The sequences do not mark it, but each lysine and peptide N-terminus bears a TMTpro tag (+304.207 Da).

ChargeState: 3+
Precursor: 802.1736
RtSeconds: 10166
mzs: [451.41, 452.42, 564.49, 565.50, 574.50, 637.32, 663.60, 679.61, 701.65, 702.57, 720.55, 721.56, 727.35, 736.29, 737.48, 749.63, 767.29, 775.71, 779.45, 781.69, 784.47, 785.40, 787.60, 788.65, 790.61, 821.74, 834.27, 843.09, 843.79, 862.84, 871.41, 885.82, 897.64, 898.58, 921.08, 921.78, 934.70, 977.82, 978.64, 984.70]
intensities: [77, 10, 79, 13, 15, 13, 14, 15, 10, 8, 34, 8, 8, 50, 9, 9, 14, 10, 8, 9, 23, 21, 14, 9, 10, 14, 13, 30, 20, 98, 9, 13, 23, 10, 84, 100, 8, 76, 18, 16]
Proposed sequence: VGLPLLSPEFLLTGVLK
Est. probability: 99%
Molecular formula: C103[13C]14H196N20[15N]4O28; Monoisotopic mass: 2403.5002 Da; Share of listed intensity explained: 67%; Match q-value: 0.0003; Protein match: Mediator of DNA damage checkpoint protein 1 (MDC1, Q14676); Residues: 2055-2071; Taxon: Homo sapiens; Measured neutral mass: 2403.499 Da
Ions assigned: y1 451.41; y2 564.49; y3 663.60; y4 720.55; y5 821.74; y6 934.70; b3 574.50; b6 897.64; b7 984.70; b10++ 679.61; b11++ 736.29; b13++ 843.09; b15++ 921.08; b16++ 977.82; b13-H2O++ 834.27; b14-H2O++ 862.84; y1 isotope 452.42; y2 isotope 565.50; y4 isotope 721.56; b6 isotope 898.58

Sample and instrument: Organism(s): Homo sapiens. HEK293T cells were subjected to Torin1 treatment or withdrawal of single amino acids, and newly synthesized proteins were labelled with azidohomoalanine, enriched on streptavidin and quantified by TMTpro 16plex. Sample details: strain: HEK293T; material: cultured cells; extract: AHA-labelled newly synthesized proteins, streptavidin enrichment. The digesting enzyme was trypsin. The fragmentation method was CID, and the measurements were made on Orbitrap Fusion Lumos. Fragment tolerance: 0.5 m/z.